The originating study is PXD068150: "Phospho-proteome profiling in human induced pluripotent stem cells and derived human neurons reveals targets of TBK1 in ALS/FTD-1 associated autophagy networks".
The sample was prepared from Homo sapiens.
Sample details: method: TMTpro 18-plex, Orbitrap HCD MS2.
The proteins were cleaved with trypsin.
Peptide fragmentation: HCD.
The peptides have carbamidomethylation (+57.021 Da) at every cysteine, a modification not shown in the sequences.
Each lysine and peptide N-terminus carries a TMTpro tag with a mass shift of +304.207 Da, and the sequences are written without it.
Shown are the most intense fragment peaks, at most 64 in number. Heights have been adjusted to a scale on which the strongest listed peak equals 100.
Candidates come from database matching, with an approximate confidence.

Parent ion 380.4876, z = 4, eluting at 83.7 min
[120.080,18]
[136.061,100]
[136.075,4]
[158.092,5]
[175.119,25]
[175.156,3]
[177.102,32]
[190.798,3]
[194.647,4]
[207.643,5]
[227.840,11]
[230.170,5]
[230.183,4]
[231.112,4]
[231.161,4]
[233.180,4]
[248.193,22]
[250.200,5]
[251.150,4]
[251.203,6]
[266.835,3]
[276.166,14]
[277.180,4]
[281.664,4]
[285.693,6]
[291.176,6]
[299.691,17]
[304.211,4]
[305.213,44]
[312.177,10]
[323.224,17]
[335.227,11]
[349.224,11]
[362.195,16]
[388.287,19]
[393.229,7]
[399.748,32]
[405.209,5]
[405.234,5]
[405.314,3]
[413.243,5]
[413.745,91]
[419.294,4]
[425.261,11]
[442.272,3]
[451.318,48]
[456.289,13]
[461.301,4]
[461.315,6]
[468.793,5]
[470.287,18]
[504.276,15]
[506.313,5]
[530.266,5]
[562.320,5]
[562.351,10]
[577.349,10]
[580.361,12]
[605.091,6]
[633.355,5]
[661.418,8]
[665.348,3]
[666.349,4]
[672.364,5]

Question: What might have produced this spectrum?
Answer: RHVELEK
Assignment confidence: 0.99

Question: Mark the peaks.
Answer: 413.745 [b4++]; 451.318 [y1]; 305.213 [intact tag]; 470.287 [b5++]; 299.691 [b2++]; 276.166 [b4+++]; 580.361 [y2]; 349.224 [b3++]; 562.351 [y2-H2O]; 291.176 [b2-NH3++]; 461.315 [b1]; 405.234 [b4-NH3++]; 231.161 [b1++]

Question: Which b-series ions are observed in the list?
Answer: b1, b2, b3, b4 and b5.

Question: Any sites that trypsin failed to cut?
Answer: Total missed: 1 (after R1).